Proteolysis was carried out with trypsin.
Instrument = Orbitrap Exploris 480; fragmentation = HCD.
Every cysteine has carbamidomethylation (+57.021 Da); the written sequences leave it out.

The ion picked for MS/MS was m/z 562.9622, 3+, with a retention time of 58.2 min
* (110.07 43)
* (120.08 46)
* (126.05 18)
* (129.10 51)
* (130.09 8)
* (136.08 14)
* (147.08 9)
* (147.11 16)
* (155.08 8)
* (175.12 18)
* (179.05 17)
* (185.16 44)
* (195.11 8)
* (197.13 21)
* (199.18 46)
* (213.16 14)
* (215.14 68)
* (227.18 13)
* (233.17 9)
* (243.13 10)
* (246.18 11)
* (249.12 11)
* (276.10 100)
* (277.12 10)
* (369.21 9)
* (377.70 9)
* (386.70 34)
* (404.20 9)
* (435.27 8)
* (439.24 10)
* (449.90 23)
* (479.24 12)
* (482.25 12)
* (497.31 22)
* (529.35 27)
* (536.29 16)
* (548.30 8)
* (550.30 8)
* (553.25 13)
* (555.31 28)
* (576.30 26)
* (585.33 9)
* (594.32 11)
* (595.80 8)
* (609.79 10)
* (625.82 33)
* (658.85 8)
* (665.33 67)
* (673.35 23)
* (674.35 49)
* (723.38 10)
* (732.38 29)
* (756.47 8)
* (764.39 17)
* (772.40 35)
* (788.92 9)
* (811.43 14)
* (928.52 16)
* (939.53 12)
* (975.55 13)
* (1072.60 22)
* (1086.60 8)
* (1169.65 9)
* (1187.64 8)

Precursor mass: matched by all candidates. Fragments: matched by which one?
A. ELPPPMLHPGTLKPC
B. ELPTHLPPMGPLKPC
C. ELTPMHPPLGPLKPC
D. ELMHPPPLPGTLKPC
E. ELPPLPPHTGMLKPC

Option A, ELPPPMLHPGTLKPC.

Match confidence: 99%
Marked peaks: 110.07 immonium H, 179.05 y1+, 215.14 a2+, 243.13 b2+, 276.10 y2+, 369.21 internal PGTL, 377.70 y7-H2O++, 386.70 y7++, 404.20 y3+, 439.24 internal PPML, 449.90 y12+++, 479.24 internal PMLH, 482.25 y13+++, 497.31 internal PGTLK, 536.29 internal PPPML, 576.30 internal PPMLH, 625.82 y11++, 673.35 internal PPPMLH, 674.35 y12++, 772.40 y7+